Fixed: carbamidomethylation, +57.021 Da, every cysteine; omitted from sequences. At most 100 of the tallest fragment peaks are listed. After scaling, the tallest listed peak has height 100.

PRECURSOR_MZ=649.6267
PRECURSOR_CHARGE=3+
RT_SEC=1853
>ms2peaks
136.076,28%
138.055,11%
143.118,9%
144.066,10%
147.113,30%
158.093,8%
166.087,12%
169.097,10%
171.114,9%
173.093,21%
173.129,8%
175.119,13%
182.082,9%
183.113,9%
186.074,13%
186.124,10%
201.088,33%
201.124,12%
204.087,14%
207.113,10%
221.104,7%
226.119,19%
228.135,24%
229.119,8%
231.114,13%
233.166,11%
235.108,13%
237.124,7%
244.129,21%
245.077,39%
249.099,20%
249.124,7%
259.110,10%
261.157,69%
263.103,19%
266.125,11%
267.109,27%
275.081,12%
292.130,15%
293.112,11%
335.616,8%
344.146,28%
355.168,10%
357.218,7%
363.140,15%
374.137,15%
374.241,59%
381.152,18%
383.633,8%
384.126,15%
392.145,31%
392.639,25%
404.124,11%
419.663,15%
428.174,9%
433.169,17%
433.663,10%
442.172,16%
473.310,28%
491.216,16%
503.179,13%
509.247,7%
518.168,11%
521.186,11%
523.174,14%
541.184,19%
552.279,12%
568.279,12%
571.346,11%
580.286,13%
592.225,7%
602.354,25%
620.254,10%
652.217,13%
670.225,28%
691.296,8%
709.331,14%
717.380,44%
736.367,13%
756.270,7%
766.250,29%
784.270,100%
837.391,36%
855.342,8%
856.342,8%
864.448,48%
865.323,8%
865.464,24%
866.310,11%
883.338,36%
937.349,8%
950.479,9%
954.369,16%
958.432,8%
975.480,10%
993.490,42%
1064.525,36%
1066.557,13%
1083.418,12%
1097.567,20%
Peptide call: EHNCENVAEFDEVLNK, 99%
Molecular formula: C81H123N23O31S; Calculated mass: 1945.8476 Da; Error: +5.5 ppm; Intensity explained: 67%; Bond coverage: 14 of 15; Protein match: Apolipophorins (Q9U943); Location: 436-451; Observed mass: 1945.858 Da; Stretches of unproven order: E1-H2
Ions assigned: 147.113 [y(1)], 261.157 [y(2)], 374.241 [y(3)], 473.310 [y(4)], 602.354 [y(5)], 717.380 [y(6)], 864.448 [y(7)], 993.490 [y(8)], 1064.525 [y(9)], 267.109 [b(2)], 381.152 [b(3)], 541.184 [b(4)], 670.225 [b(5)], 335.616 [b(5)++], 784.270 [b(6)], 392.639 [b(6)++], 883.338 [b(7)], 442.172 [b(7)++], 954.369 [b(8)], 1083.418 [b(9)], 244.129 [y(2)-NH3], 975.480 [y(8)-H2O], 249.099 [b(2)-H2O], 363.140 [b(3)-H2O], 523.174 [b(4)-H2O], 652.217 [b(5)-H2O], 383.633 [b(6)-H2O++], 384.126 [b(6)-NH3++], 865.323 [b(7)-H2O], 866.310 [b(7)-NH3], 433.169 [b(7)-H2O++], 433.663 [b(7)-NH3++], 937.349 [b(8)-NH3], 756.270 [a(6)], 855.342 [a(7)], 143.118 [int(VA-CO)], 171.114 [int(VA)], 173.093 [int(AE-CO)], 201.088 [int(AE)], 201.124 [int(EV-CO)], 228.135 [int(LN)], 229.119 [int(EV)], 235.108 [int(FD-CO)], 245.077 [int(DE)], 263.103 [int(FD)], 275.081 [int(NC)], 344.146 [int(DEV)], 374.137 [int(EFD-H2O)], 392.145 [int(EFD)], 404.124 [int(NCE)], 491.216 [int(FDEV)], 518.168 [int(NCEN)], 521.186 [int(EFDE)], 856.342 [a(7) iso1]

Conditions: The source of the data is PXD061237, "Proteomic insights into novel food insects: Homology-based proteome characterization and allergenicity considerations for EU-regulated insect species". Conditions of this sample: material: dried whole insect powder. enzyme=trypsin. Acquired on Q Exactive HF.